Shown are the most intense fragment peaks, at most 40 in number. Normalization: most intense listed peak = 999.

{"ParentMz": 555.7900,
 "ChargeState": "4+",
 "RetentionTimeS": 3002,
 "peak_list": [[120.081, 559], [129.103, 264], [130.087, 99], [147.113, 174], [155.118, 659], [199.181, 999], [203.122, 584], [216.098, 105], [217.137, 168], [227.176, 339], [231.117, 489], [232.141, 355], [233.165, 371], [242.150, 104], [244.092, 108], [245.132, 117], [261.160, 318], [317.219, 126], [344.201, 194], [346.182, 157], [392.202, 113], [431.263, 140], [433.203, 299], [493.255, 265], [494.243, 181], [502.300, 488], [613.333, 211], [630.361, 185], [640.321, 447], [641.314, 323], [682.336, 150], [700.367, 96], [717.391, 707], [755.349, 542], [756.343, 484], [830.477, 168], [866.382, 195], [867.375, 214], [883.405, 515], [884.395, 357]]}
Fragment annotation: 147.113 = y1 | 317.219 = y3 | 431.263 = y4 | 502.300 = y5 | 630.361 = y6 | 717.391 = y7 | 830.477 = y8 | 231.117 = b2 | 344.201 = b3 | 129.103 = y1-18 | 130.087 = y1-17 | 613.333 = y6-17 | 700.367 = y7-17 | 203.122 = a2 | 392.202 = internal MLF | 120.081 = imm. F
First choice: VMLFLEEKEQAALSQANGIK via the M+1 peak - tentative, 45%; else VMLFLEEKEQ[Deamidated]AALSQANGIK - tentative, 45%
Deamidation and a 13C precursor both add about 1 Da.

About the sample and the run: The sample was prepared from Homo sapiens. Fragmentation was done with HCD.